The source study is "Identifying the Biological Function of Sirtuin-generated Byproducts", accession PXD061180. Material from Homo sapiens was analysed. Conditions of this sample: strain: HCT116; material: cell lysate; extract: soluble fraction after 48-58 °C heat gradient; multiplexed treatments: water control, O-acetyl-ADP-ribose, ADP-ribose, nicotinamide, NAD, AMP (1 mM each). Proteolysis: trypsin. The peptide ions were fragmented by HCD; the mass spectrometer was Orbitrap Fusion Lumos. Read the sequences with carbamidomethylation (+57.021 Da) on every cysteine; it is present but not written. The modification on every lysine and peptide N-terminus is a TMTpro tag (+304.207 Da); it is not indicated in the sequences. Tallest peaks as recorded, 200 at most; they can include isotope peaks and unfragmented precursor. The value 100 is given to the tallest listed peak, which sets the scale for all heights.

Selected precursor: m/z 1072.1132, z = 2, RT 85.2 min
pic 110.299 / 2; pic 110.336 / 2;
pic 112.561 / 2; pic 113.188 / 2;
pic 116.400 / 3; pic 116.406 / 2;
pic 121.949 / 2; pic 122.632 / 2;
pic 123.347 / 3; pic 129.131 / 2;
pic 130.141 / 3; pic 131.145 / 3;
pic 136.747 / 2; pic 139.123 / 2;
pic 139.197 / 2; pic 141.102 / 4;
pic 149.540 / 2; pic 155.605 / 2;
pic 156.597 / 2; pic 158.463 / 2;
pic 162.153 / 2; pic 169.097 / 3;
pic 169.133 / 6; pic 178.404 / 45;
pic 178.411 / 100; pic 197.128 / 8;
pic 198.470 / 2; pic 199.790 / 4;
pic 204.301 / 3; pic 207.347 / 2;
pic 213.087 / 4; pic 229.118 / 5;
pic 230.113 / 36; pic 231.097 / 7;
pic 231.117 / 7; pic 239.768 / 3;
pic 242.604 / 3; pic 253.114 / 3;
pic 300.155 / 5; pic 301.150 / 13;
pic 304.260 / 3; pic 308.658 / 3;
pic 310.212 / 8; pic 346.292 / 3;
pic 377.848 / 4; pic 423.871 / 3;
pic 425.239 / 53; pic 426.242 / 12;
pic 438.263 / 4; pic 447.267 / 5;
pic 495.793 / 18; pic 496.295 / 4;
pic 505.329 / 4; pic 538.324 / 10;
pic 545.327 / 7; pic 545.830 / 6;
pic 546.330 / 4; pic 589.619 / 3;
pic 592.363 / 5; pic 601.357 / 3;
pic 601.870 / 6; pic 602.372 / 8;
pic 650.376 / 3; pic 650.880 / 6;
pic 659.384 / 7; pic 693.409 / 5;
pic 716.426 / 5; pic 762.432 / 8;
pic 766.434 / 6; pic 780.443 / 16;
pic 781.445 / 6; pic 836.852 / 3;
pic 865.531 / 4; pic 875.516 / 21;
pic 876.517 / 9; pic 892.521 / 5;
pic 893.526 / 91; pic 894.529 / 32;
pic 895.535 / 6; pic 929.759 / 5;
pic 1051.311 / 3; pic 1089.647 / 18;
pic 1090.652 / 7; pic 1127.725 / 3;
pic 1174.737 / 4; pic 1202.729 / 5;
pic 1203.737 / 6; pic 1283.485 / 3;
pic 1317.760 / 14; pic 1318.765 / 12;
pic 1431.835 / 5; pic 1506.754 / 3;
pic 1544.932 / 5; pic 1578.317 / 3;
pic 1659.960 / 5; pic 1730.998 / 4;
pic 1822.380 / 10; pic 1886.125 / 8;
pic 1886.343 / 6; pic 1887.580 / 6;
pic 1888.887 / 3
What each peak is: 230.113: y2, 301.150: y3, 505.329: b2, 592.363: b3, 693.409: b4, 780.443: b5, 893.526: b6, 1089.647: b8, 1202.729: b9, 1317.760: b10, 213.087: y2-NH3, 762.432: b5-H2O, 875.516: b6-H2O, 865.531: a6, 1174.737: a9, 300.155: internal IDA, 310.212: internal LPV, 425.239: internal PVLD, 538.324: internal PVLDL, 129.131: reporter ion, 130.141: reporter ion, 131.145: reporter ion, 231.117: y2 isotope, 426.242: internal PVLD isotope, 781.445: b5 isotope, 876.517: b6-H2O isotope, 894.529: b6 isotope, 895.535: b6 2nd isotope, 1090.652: b8 isotope, 1203.737: b9 isotope, 1318.765: b10 isotope
Possible sequences:
- SISTSLPVLDLIDAIAPN, very high, 99%
Formula: C90[13C]7H164N20[15N]2O31
Monoisotopic mass: 2142.2108 Da
Error: +0.5 ppm
Share of listed intensity explained: 50%
Cleavages seen: 10 of 17
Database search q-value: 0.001
Measured neutral mass: 2142.212 Da
Peptide ends: one end was not made by the enzyme
Residues whose order the peaks leave open: S1-I2, P7-V8, L11-I15, P17-N18